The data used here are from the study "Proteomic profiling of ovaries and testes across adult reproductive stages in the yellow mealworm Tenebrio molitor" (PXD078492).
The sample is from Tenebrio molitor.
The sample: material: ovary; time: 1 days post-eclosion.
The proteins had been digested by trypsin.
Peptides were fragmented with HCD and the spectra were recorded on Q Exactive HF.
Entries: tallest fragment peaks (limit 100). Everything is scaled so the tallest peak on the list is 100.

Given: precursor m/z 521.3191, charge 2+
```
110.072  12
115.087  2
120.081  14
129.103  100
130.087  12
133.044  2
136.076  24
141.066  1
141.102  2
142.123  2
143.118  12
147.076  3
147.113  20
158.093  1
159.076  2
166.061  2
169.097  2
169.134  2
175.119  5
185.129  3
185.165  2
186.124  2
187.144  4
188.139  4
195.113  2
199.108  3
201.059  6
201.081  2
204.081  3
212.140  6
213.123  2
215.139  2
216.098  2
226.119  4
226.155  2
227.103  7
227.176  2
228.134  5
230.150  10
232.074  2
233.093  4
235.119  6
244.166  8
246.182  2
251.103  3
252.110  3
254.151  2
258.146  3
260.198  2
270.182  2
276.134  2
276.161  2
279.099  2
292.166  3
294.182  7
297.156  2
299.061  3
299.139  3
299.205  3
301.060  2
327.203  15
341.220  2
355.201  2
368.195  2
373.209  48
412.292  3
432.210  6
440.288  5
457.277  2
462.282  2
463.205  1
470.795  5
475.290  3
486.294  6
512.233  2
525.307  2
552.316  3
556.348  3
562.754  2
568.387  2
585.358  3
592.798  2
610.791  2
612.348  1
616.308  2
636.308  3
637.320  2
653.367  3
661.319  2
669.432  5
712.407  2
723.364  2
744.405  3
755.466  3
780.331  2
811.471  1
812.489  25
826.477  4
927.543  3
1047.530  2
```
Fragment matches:
- 147.11: y1
- 373.21: y3
- 486.29: y4
- 585.36: y5
- 755.47: y7
- 812.49: y8
- 470.80: y9^2
- 230.15: b2
- 457.28: b5
- 556.35: b6
- 669.43: b7
- 129.10: y1-H2O
- 130.09: y1-NH3
- 258.15: y2-H2O
- 355.20: y3-H2O
- 462.28: y9-NH3^2
- 212.14: b2-H2O
- 213.12: b2-NH3
- 228.13: internal GGI
- 270.18: internal GIV
- 327.20: internal GGIV
Proposed peptide: TKGGIVIPEK
Confidence: 0.99
Competing matches: nothing close
Formula: C47H84N12O14
Calculated mass: 1040.6230 Da
Mass error: +0.6 ppm
Protein match: 10 kDa heat shock protein, mitochondrial (GEV33_006505, A0A8J6HKD6)
Species: Tenebrio molitor